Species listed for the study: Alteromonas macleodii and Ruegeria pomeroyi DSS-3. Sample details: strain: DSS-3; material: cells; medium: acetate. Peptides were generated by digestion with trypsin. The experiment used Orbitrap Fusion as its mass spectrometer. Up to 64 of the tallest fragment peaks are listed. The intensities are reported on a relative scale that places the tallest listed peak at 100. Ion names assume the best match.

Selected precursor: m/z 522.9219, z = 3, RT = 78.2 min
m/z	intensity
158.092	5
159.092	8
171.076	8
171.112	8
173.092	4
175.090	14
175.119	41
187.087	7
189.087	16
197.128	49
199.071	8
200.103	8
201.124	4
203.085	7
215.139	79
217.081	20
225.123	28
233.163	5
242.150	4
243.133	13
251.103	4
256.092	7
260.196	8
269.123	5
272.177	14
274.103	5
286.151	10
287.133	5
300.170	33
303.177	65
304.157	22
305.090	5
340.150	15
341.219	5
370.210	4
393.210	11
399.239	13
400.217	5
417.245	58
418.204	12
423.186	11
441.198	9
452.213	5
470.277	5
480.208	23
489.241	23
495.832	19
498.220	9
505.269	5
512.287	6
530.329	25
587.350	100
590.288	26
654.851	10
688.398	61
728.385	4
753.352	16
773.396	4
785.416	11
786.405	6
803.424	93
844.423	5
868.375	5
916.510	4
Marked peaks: y1 +R at 175.119 | y2 +Q at 303.177 | y3 +D at 418.204 | y4 +A at 489.241 | y5 +T at 590.288 | y6 +Y at 753.352 | y7 +D at 868.375 | b2 +LW at 300.170 | b3 +V at 399.239 | b4 +A at 470.277 | y1-NH3 at 158.092 | y2-NH3 at 286.151 | y5-NH3++ at 287.133 | a2 at 272.177 | int VAQT at 400.217 | imm(W) at 159.092
Possible peptides:
  LWVAQTDYTADQR (prob. 0.99)
Elemental formula: C69H103N19O23 | Calculated monoisotopic mass: 1565.7474 Da | Backbone bonds with an ion: 10 of 12 | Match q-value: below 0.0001 | Species: Ruegeria pomeroyi | Observed mass: 1565.744 Da